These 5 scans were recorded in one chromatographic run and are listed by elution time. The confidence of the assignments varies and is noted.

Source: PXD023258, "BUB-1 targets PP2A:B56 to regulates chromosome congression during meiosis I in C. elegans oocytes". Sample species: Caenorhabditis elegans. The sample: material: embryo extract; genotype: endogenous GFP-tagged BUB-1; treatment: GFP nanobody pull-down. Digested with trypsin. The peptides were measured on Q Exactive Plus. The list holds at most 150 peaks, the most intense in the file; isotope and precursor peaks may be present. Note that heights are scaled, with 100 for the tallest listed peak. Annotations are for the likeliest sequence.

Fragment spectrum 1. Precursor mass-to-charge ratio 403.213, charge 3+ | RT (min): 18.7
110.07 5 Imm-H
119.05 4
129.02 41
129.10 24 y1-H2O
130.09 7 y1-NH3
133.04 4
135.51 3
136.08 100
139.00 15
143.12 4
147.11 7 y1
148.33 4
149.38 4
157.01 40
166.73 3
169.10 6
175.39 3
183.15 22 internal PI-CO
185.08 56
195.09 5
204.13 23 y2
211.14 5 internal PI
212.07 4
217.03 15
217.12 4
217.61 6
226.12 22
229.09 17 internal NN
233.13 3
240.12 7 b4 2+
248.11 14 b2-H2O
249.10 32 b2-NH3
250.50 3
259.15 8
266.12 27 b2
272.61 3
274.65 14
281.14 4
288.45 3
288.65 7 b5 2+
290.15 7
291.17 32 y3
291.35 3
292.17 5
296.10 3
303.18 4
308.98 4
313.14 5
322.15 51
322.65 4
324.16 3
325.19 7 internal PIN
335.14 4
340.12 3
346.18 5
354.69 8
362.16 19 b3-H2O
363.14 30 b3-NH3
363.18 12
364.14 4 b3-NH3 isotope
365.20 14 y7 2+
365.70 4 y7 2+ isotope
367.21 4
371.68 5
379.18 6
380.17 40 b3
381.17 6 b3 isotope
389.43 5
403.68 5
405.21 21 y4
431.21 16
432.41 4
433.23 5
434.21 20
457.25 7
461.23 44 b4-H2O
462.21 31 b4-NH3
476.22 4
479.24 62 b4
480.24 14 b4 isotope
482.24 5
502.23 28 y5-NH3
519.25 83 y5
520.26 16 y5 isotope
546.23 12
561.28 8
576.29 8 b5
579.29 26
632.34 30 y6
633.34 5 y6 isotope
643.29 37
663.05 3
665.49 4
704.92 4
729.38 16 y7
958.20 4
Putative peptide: QHNVPINNSGK
Confidence: secure
Molecular formula: C50H82N18O17 | Theoretical neutral mass: 1206.6105 Da | Intensity explained: 51% | Backbone bonds with an ion: 9 of 10 | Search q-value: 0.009 | Protein: Mitotic checkpoint serine/threonine-protein kinase bub-1 (bub-1, Q21776) | Position in protein: 185-195 | Termini: one end was not made by the enzyme

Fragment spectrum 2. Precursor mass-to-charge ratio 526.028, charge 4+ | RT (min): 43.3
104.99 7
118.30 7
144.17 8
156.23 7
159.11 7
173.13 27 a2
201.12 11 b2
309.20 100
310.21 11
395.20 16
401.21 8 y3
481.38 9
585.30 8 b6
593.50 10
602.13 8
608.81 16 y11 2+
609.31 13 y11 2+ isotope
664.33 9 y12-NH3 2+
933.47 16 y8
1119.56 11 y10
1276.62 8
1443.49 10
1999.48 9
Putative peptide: SLAANQAVQPSVTESSKPER picked at isotope +2
Confidence: probable
Molecular formula: C87H147N27O33 | Theoretical neutral mass: 2098.0655 Da | Intensity explained: 36% | Backbone bonds with an ion: 6 of 19 | Protein: Mitotic checkpoint serine/threonine-protein kinase bub-1 (bub-1, Q21776) | Position in protein: 573-592

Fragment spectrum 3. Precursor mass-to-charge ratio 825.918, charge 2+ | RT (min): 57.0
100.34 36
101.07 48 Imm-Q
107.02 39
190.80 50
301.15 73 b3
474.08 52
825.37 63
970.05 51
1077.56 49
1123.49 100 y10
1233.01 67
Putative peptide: TAQLLESNTVESETK picked at isotope +1
Confidence: uncertain

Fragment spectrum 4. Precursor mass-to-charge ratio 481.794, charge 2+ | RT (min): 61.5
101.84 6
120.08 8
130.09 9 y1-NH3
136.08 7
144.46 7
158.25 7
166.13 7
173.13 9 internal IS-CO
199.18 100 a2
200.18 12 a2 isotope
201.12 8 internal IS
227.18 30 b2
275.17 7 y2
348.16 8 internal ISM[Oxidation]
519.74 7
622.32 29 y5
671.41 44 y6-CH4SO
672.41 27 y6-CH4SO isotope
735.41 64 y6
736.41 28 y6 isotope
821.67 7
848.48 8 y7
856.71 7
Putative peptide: LIISM[Oxidation]LQK picked at isotope +1
Confidence: secure
Molecular formula: C43H80N10O12S | Theoretical neutral mass: 960.5678 Da | Intensity explained: 86% | Backbone bonds with an ion: 4 of 7 | Protein: THO complex subunit 2 (CELE_T21B10.3, Q22624) | Position in protein: 689-696

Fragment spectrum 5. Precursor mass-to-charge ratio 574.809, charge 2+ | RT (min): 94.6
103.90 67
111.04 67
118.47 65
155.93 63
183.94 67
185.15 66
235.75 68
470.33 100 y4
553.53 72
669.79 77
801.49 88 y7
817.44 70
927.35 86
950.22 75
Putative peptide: DSGSLMSPLLK picked at isotope +1
Confidence: uncertain